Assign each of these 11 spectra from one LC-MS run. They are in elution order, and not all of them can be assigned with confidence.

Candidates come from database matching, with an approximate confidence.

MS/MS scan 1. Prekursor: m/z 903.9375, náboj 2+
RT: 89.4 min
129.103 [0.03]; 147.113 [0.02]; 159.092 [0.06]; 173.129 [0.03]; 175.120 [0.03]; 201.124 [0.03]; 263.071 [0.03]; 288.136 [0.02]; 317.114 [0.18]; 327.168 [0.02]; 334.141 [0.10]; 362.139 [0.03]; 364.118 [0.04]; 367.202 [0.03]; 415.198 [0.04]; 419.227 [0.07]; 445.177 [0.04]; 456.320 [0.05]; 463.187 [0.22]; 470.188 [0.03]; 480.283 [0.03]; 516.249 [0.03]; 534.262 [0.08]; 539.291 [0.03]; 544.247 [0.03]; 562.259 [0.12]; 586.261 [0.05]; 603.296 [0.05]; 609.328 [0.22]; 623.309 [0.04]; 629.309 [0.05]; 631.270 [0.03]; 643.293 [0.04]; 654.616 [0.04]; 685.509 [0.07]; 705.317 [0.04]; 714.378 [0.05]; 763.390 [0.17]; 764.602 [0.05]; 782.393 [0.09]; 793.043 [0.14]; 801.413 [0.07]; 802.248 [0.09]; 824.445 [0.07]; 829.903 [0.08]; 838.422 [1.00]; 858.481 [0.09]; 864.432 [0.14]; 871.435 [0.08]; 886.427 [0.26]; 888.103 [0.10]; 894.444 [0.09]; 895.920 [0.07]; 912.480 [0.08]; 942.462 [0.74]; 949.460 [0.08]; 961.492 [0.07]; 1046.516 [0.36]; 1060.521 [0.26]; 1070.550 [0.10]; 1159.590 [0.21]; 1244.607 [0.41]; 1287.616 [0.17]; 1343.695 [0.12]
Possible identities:
1) VTM(+15.99)DVSSKPPATIEWE via the M+1 peak (confidence 0.99)
Chemical formula: C79H124N18O28S
Calculated monoisotopic mass: 1804.8553 Da
Matched intensity: 37%
Backbone bonds with an ion: 8 of 15
Fragment annotation: y2 +WE = 334.141, y8 = 942.462, y9 +K = 1070.550, y11 +SS = 1244.607, b2 +VT = 201.124, b4 +M(+15.99)D = 463.187, b5 +V = 562.259, b13 = 1343.695, b15++ +EW = 829.903, b4-H2O = 445.177, b5-H2O = 544.247, b6-H2O = 631.270, a2 = 173.129, a5 = 534.262, precursor-CH4SO++ = 871.435, precursor-H2O++ = 894.444, internal-M(+15.99)DV = 362.139, internal-TM(+15.99)D = 364.118, internal-PPAT = 367.202, internal-PPATI = 480.283, internal-PPATIE = 609.328, immonium W = 159.092

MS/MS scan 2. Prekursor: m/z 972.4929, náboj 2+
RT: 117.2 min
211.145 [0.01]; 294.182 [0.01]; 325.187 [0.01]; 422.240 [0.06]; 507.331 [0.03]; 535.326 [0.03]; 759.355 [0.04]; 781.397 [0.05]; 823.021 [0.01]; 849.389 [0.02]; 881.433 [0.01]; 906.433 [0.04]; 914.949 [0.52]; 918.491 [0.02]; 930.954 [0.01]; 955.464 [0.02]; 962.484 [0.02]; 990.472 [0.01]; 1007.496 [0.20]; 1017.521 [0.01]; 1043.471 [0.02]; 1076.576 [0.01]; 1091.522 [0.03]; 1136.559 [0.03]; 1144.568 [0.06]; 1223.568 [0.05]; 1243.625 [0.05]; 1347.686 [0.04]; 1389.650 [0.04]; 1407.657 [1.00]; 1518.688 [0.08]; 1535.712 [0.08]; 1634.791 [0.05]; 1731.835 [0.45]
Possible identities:
1) LPPVQPSSEPEGYTVWR via the M+2 peak (confidence 0.99)
Chemical formula: C89H132N22O27
Calculated monoisotopic mass: 1940.9632 Da
Matched intensity: 89%
Backbone bonds with an ion: 8 of 16
Source protein: Peptidase S15, putative (BN1205_071200, B9PQG3)
Position in protein: 34-50
Protein's organism: Toxoplasma gondii
Fragment annotation: y6 = 781.397, y8 +PE = 1007.496, y10 +SE = 1223.568, y12 +PS = 1407.657, y13 +Q = 1535.712, y14 +V = 1634.791, y15 +P = 1731.835, y16++ +P = 914.949, b2 +LP = 211.145, b5 +PVQ = 535.326, y8-NH3 = 990.472, y12-H2O = 1389.650, y13-NH3 = 1518.688, y13-H2O++ = 759.355, y16-NH3++ = 906.433, a5 = 507.331, precursor-H2O++ = 962.484, internal-PPV = 294.182, internal-PVQ = 325.187, internal-PPVQ = 422.240

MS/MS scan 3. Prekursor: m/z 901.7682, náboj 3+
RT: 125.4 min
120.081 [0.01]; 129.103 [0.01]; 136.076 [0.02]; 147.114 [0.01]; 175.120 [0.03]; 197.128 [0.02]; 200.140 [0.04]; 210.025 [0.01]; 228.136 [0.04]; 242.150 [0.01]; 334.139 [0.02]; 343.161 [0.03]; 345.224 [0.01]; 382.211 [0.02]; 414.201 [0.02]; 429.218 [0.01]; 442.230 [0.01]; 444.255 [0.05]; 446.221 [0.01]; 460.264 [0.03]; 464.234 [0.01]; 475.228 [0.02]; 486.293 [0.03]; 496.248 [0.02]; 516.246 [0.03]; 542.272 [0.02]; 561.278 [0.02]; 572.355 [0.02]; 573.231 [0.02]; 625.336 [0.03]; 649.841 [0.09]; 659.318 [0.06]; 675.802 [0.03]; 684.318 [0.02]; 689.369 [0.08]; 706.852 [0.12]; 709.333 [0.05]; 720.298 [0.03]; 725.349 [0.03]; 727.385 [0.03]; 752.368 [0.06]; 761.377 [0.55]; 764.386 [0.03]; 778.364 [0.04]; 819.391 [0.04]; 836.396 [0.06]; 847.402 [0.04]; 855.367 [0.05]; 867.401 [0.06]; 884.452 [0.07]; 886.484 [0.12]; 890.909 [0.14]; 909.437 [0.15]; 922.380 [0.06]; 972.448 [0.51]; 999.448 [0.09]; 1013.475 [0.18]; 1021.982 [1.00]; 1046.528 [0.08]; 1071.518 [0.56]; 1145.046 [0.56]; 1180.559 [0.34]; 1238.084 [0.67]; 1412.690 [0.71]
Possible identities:
1) NLDAFVVYSGDAHGSEIPAPSDERR via the M+1 peak (confidence 0.99)
Chemical formula: C116H176N34O41
Calculated monoisotopic mass: 2701.2732 Da
Matched intensity: 66%
Backbone bonds with an ion: 12 of 24
Fragment annotation: y1 +R = 175.120, y3 +ER = 460.264, y8++ = 464.234, y14++ = 761.377, y16++ +GD = 847.402, y17++ +S = 890.909, y19++ +VY = 1021.982, y20++ +V = 1071.518, y21++ +F = 1145.046, y22++ +A = 1180.559, y23++ +D = 1238.084, b2 +NL = 228.136, b3 +D = 343.161, b4 +A = 414.201, b5 +F = 561.278, b19++ = 972.448, y14-H2O++ = 752.368, y19-NH3++ = 1013.475, a2 = 200.140, internal-DAF = 334.139, immonium F = 120.081, immonium Y = 136.076

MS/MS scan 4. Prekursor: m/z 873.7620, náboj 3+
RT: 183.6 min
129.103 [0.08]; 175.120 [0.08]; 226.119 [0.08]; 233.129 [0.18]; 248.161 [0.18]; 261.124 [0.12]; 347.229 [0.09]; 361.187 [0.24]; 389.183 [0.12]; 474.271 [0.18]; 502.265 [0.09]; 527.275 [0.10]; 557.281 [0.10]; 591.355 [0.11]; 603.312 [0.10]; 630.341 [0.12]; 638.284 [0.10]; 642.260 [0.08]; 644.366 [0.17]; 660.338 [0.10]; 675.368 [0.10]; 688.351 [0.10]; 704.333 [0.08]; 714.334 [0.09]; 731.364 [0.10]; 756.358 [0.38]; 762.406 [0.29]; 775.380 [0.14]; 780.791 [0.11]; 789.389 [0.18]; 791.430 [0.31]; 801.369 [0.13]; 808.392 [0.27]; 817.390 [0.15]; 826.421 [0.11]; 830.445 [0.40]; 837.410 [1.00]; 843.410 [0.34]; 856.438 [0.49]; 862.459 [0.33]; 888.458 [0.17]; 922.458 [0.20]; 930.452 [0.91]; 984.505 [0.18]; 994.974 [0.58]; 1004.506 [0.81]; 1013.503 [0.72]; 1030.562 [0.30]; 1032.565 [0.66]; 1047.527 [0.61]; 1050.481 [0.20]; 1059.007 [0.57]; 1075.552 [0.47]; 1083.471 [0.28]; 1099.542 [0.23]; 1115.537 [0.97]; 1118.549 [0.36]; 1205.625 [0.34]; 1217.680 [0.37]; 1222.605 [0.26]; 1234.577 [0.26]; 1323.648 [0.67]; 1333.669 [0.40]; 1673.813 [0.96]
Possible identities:
1) AGPYIQEWPQNEERDVDMLVTK via the M+1 peak (confidence 0.90)
Chemical formula: C115H176N30O38S
Calculated monoisotopic mass: 2617.2483 Da
Matched intensity: 37%
Backbone bonds with an ion: 10 of 21
Source protein: Putative transmembrane protein (BN1205_091910, A0A0F7UXW1)
Position in protein: 301-322
Protein's organism: Toxoplasma gondii
Fragment annotation: y2 +TK = 248.161, y3 +V = 347.229, y5 +ML = 591.355, y10 = 1205.625, y10++ = 603.312, y14 = 1673.813, y14++ = 837.410, y15++ +W = 930.452, y16++ +E = 994.974, y17++ +Q = 1059.007, y18++ +I = 1115.537, b3 +AGP = 226.119, b4 +Y = 389.183, b5 +I = 502.265, y1-H2O = 129.103, y17-NH3++ = 1050.481, a4 = 361.187, a5 = 474.271, internal-PYIQEW = 817.390

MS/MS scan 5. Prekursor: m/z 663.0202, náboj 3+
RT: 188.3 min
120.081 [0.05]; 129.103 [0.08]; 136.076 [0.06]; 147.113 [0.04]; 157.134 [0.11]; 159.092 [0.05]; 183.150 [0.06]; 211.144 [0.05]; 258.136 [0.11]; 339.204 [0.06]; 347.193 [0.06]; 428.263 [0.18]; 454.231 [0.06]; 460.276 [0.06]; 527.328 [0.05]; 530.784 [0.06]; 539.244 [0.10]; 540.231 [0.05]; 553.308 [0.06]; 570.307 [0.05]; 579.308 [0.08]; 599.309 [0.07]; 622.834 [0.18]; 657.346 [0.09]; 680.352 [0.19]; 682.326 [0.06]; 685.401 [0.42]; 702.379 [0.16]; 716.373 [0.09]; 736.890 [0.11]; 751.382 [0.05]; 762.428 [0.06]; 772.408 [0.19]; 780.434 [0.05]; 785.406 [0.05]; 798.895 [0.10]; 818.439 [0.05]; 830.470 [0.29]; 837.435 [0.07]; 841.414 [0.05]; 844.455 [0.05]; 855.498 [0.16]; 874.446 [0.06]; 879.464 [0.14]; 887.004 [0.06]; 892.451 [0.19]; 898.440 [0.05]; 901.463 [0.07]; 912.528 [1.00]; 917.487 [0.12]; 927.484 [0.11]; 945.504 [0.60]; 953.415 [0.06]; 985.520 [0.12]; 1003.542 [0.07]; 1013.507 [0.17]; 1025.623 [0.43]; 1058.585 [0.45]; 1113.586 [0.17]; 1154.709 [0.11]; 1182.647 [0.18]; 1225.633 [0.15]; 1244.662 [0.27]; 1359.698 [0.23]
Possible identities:
1) AIQEALDWLDKNQLAEK via the M+2 peak (confidence 0.98)
Chemical formula: C88H141N23O29
Calculated monoisotopic mass: 1984.0266 Da
Matched intensity: 38%
Backbone bonds with an ion: 11 of 16
Source protein: Heat shock protein 70, putative (BN1205_021100, A0A0F7V4M1)
Position in protein: 575-591
Protein's organism: Toxoplasma gondii
Fragment annotation: y1 +K = 147.113, y3 +AE = 347.193, y4 +L = 460.276, y6 +NQ = 702.379, y7 +K = 830.470, y8 +D = 945.504, y9 +L = 1058.585, y10 +W = 1244.662, y10++ = 622.834, y11 +D = 1359.698, y11++ = 680.352, y12++ +L = 736.890, y13++ +A = 772.408, y1-H2O = 129.103, y8-H2O = 927.484, y15-NH3++ = 892.451, a2 = 157.134, immonium W = 159.092

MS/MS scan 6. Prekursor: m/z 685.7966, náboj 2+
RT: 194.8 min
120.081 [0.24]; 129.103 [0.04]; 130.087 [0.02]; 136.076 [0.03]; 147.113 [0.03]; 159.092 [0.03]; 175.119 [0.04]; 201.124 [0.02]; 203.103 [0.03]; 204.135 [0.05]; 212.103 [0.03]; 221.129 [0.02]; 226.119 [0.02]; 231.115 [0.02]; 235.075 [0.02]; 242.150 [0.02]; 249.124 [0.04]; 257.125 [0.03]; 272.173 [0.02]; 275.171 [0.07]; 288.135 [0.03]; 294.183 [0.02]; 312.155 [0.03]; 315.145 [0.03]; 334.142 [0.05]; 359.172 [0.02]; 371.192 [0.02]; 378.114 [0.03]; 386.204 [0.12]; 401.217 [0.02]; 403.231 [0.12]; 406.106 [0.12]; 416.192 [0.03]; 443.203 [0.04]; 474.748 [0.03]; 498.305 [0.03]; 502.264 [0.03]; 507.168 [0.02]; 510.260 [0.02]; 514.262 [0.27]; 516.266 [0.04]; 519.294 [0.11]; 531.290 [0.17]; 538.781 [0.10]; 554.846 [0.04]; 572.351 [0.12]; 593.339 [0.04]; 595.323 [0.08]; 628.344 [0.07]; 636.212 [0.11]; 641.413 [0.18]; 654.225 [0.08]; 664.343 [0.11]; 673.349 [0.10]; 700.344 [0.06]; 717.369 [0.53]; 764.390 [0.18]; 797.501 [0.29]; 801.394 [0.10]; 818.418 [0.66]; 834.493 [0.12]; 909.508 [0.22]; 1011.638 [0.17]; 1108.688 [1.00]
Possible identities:
1) C(+39.99)DFFTWQQAGK (confidence 0.70)
2) another sequence or form (confidence 0.30)
Fragment annotation: y1 +K = 147.113, y2 +G = 204.135, y3 +A = 275.171, y4 +Q = 403.231, y5 +Q = 531.290, y6 +W = 717.369, y7 +T = 818.418, b3 +C(+39.99)DF = 406.106, b5 +FT = 654.225, y1-H2O = 129.103, y1-NH3 = 130.087, y4-NH3 = 386.204, y5-NH3 = 514.262, y6-NH3 = 700.344, y7-NH3 = 801.394, b5-H2O = 636.212, a3 = 378.114, internal-FT-CO = 221.129, internal-FT-H2O = 231.115, internal-FT = 249.124, internal-QQ = 257.125, internal-TW = 288.135, internal-WQ = 315.145, internal-TWQ = 416.192, internal-WQQ = 443.203, immonium F = 120.081, immonium W = 159.092

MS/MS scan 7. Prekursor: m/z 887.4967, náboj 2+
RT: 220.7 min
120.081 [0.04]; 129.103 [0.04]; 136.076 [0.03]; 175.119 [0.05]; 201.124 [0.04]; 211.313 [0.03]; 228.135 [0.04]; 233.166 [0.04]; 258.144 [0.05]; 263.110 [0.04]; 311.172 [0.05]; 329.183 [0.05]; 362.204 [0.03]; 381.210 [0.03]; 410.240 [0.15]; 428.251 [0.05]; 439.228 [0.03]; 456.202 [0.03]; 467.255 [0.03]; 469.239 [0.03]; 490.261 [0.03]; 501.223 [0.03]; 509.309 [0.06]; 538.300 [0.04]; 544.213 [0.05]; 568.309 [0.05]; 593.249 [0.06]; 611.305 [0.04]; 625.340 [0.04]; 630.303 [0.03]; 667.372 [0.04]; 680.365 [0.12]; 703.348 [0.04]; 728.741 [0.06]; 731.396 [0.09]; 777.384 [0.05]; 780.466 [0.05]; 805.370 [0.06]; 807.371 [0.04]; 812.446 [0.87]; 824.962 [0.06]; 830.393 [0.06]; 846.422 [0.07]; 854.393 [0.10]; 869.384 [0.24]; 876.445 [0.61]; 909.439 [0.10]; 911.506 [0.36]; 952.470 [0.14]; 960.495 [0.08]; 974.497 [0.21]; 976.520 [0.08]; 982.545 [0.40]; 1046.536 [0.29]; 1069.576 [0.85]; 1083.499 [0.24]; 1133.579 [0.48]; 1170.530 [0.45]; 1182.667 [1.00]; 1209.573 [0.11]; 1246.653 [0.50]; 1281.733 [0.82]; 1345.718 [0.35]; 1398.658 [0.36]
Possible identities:
1) TVGAVVLSAVPAM(+15.99)LC(+57.02)LR via the M+1 peak (confidence 0.99)
Chemical formula: C77H137N21O22S2
Calculated monoisotopic mass: 1771.9688 Da
Matched intensity: 63%
Backbone bonds with an ion: 9 of 16
Source protein: Uncharacterized protein (BN1205_033845, A0A125YN58)
Position in protein: 65-81
Protein's organism: Toxoplasma gondii
Fragment annotation: y1 +R = 175.119, y7 = 876.445, y9 +AV = 1046.536, y10 +S = 1133.579, y11 +L = 1246.653, y12 +V = 1345.718, b2 +TV = 201.124, b3 +G = 258.144, b4 +A = 329.183, b5 +V = 428.251, y7-CH4SO = 812.446, y9-CH4SO = 982.545, y10-CH4SO = 1069.576, y11-CH4SO = 1182.667, y12-CH4SO = 1281.733, b4-H2O = 311.172, b5-H2O = 410.240, b6-H2O = 509.309, b9-H2O = 780.466, internal-VGA = 228.135

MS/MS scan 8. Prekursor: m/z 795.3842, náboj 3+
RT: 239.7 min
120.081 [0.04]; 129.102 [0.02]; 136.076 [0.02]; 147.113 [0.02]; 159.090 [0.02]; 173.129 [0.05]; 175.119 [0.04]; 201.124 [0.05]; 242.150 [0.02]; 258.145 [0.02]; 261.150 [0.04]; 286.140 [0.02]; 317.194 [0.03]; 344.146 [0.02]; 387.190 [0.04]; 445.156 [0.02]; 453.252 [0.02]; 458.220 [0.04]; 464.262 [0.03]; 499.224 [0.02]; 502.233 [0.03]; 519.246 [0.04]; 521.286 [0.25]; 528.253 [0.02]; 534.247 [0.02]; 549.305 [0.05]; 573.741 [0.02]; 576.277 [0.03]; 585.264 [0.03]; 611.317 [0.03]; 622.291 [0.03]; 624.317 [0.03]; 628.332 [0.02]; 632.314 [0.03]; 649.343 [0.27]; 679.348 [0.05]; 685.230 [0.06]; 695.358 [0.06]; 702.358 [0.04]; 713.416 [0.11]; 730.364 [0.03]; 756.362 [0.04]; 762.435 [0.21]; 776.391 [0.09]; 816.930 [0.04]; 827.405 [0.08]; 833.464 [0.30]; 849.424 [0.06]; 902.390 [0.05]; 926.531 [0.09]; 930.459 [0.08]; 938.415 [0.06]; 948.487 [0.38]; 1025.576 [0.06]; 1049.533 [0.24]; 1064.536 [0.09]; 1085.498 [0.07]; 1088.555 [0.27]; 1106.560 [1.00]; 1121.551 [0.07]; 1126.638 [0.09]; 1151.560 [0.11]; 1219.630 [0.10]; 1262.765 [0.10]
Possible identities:
1) TVADFSVAEDELGTDALQGFAAR via the M+1 peak (confidence 0.99)
Chemical formula: C103H159N27O38
Calculated monoisotopic mass: 2382.1339 Da
Matched intensity: 64%
Backbone bonds with an ion: 14 of 22
Fragment annotation: y1 +R = 175.119, y3 +AA = 317.194, y4 +F = 464.262, y5 +G = 521.286, y5++ = 261.150, y6 +Q = 649.343, y7 +L = 762.435, y8 +A = 833.464, y9 +D = 948.487, y10 +T = 1049.533, y11 +G = 1106.560, y12 +L = 1219.630, b2 +TV = 201.124, b4 +AD = 387.190, b5 +F = 534.247, y6-NH3 = 632.314, y11-H2O = 1088.555, b7-H2O = 702.358, a2 = 173.129, internal-LQ = 242.150, internal-SVA = 258.145, internal-VAD = 286.140, internal-AEDE = 445.156, immonium F = 120.081

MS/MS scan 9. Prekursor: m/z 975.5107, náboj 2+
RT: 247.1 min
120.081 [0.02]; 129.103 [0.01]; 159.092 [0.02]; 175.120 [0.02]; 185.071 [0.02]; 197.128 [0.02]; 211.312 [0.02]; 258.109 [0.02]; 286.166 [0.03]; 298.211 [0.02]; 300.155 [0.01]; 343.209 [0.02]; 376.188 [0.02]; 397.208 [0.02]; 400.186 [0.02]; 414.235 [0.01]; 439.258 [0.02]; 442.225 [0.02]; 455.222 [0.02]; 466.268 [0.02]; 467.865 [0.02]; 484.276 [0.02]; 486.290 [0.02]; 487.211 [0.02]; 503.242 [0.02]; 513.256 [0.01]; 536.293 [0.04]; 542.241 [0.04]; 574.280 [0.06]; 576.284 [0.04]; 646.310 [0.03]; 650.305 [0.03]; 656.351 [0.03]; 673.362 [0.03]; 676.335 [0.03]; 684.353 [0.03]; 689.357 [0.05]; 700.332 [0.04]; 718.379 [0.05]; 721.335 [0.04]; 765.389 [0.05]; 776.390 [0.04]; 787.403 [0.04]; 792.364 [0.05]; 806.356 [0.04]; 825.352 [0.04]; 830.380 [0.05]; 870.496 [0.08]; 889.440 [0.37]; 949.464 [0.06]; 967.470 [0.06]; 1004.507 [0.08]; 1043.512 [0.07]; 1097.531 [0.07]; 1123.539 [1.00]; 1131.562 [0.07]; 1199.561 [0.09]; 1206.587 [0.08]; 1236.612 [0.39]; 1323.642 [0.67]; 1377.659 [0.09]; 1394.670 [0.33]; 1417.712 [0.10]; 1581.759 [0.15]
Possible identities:
1) LLAADAASLFSPAFAC(+57.02)PAR via the M+1 peak (confidence 0.99)
Chemical formula: C88H137N23O25S
Calculated monoisotopic mass: 1947.9877 Da
Matched intensity: 61%
Backbone bonds with an ion: 12 of 18
Source protein: HECT-domain (Ubiquitin-transferase) domain-containing protein (BN1205_085020, V4ZFJ6)
Position in protein: 2562-2580
Protein's organism: Toxoplasma gondii
Fragment annotation: y1 +R = 175.120, y3 +PA = 343.209, y4 +C(+57.02) = 503.242, y5 +A = 574.280, y6 +F = 721.335, y8 +PA = 889.440, y10 +FS = 1123.539, y11 +L = 1236.612, y12 +S = 1323.642, y13 +A = 1394.670, b3 +LLA = 298.211, b5 +AD = 484.276, y13-NH3 = 1377.659, b5-H2O = 466.268, internal-AAD = 258.109, immonium F = 120.081

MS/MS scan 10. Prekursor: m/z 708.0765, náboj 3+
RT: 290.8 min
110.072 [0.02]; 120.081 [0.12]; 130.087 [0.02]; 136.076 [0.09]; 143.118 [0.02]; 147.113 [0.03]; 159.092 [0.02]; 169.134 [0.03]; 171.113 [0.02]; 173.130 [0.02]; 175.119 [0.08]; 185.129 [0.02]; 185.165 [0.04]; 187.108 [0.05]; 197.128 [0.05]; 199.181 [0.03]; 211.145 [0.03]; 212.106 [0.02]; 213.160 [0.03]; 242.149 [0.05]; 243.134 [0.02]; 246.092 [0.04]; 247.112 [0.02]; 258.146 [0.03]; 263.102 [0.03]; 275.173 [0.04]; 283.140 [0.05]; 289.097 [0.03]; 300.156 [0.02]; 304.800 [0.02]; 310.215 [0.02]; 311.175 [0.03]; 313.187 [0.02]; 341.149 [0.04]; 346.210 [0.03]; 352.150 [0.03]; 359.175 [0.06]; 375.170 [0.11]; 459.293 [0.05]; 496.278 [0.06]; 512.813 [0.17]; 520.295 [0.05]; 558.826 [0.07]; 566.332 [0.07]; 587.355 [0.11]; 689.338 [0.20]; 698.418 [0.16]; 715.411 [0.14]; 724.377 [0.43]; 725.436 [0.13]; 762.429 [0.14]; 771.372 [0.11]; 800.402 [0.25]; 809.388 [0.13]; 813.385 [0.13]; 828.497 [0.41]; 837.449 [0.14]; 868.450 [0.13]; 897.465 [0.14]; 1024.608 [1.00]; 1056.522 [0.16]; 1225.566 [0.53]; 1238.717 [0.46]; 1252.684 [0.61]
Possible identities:
1) LVELGC(+57.02)QLALPVIQQLAQK via the M+1 peak (confidence 0.99)
Chemical formula: C95H165N25O27S
Calculated monoisotopic mass: 2120.2027 Da
Matched intensity: 35%
Backbone bonds with an ion: 11 of 18
Source protein: Uncharacterized protein (BN1205_107540, B6KRA8)
Position in protein: 144-162
Protein's organism: Toxoplasma gondii
Fragment annotation: y1 +K = 147.113, y2 +Q = 275.173, y3 +A = 346.210, y4 +L = 459.293, y5 +Q = 587.355, y6 +Q = 715.411, y7 +I = 828.497, y9 +PV = 1024.608, y9++ = 512.813, y13++ = 725.436, b2 +LV = 213.160, b7 = 800.402, y1-NH3 = 130.087, y2-NH3 = 258.146, a2 = 185.165, internal-ELG = 300.156, internal-LPV = 310.215, internal-QLA = 313.187, internal-PVIQQ = 566.332

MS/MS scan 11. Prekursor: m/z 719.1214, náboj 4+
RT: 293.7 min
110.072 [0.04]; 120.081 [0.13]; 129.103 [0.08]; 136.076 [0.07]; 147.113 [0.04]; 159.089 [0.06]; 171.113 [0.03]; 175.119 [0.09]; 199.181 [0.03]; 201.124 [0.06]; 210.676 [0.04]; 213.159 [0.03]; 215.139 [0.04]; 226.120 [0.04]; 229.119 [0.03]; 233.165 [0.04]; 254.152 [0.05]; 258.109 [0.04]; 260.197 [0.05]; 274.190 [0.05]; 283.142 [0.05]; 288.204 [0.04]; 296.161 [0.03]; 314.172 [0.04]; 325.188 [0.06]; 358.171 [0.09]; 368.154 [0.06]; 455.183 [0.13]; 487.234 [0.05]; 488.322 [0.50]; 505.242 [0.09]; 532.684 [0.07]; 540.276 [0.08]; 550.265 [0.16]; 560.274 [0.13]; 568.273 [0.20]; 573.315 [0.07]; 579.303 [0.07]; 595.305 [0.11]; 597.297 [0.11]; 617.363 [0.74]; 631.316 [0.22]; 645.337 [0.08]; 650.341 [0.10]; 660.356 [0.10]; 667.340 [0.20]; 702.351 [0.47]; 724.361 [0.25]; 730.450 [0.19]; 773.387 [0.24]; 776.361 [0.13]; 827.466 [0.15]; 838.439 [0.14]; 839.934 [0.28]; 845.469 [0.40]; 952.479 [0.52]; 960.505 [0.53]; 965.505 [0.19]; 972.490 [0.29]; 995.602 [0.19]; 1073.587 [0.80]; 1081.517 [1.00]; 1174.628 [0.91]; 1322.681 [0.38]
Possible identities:
1) TEHSIVGLDELGGDKFTLDDLETVLR via the M+1 peak (confidence 0.99)
Chemical formula: C125H202N32O45
Calculated monoisotopic mass: 2871.4502 Da
Matched intensity: 66%
Backbone bonds with an ion: 17 of 25
Source protein: Thioredoxin domain-containing protein (BN1205_069940, B9Q3F6)
Position in protein: 164-189
Protein's organism: Toxoplasma gondii
Fragment annotation: y1 +R = 175.119, y2 +L = 288.204, y4 +TV = 488.322, y5 +E = 617.363, y6 +L = 730.450, y7 +D = 845.469, y8 +D = 960.505, y9 +L = 1073.587, y10 +T = 1174.628, y15++ = 839.934, b3 +TEH = 368.154, b4 +S = 455.183, b5 +I = 568.273, b6 +V = 667.340, b7 +G = 724.361, b9 +LD = 952.479, b10 +E = 1081.517, y7-H2O = 827.466, y10-NH3++ = 579.303, b5-H2O = 550.265, a5 = 540.276, internal-GL = 171.113, internal-SI = 201.124, internal-IV = 213.159, internal-TL = 215.139, internal-LD = 229.119, internal-GGDK = 358.171, immonium H = 110.072, immonium F = 120.081

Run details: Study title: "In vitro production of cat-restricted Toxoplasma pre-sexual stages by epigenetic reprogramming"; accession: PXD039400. Species listed for the study: Homo sapiens and Toxoplasma gondii RH. The sample: strain: RH AP2XII-1 mAID / AP2XI-2 mAID; material: infected human foreskin fibroblast cells; genotype: AP2XII-1 and AP2XI-2 conditional double knockdown (auxin-inducible degron); treatment: indole-3-acetic acid (AP2 depletion); time: 48 h; medium: DMEM with 10% fetal bovine serum. Enzymatic digestion was performed using trypsin. Data acquired on Q Exactive HF.